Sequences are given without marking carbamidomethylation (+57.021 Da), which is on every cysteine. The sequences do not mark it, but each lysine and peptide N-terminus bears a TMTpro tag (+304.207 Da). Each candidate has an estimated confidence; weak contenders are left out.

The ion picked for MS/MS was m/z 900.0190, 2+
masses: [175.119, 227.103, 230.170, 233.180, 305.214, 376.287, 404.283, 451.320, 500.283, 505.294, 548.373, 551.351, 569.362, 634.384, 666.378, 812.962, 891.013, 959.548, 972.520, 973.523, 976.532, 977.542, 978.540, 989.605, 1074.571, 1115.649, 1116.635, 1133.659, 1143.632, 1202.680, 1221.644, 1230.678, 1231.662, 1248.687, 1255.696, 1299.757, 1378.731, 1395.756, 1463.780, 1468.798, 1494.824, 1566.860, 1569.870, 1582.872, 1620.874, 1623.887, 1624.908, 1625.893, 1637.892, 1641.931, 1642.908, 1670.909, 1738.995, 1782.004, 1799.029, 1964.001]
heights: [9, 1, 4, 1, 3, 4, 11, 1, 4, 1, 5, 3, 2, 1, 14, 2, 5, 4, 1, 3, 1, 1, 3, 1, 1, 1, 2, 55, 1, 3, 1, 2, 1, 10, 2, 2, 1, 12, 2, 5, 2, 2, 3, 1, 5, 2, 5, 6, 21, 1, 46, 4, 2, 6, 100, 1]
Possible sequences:
  VFN[+0.9840]GSGKPIDR, 99%
Precursor mass error: +0.0 ppm; Explained intensity: 63%; Cleavages seen: 6 of 10; Organism: Rattus norvegicus; Precursor neutral mass: 1798.023 Da; Residues the ladder does not order: G4-S5, G6-K7, P8-D10
Peak identities: 175.12 y1+ | 500.28 y4+ | 989.61 y6+ | 1133.66 y8+ | 1248.69 y9+ | 1395.76 y10+ | 404.28 b1+ | 551.35 b2+ | 666.38 b3+ | 1299.76 b7+ | 1624.91 b10+ | 812.96 b10++ | 1115.65 y8-H2O+ | 1116.64 y8-NH3+ | 1230.68 y9-H2O+ | 1231.66 y9-NH3+ | 1378.73 y10-NH3+ | 376.29 a1+ | 891.01 parent-H2O++ | 1799.03 parent+ | 634.38 GSGK internal | 305.21 intact tag

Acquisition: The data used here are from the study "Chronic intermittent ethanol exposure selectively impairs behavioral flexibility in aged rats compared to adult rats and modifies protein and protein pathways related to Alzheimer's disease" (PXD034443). Derived from Rattus norvegicus. Sample conditions: material: hippocampus; time: young adult (8 weeks old at start); tmt mix: ethanol gavage and water gavage rats; fraction: 8. Proteins were subjected to digestion with trypsin. These spectra were measured on Q Exactive HF.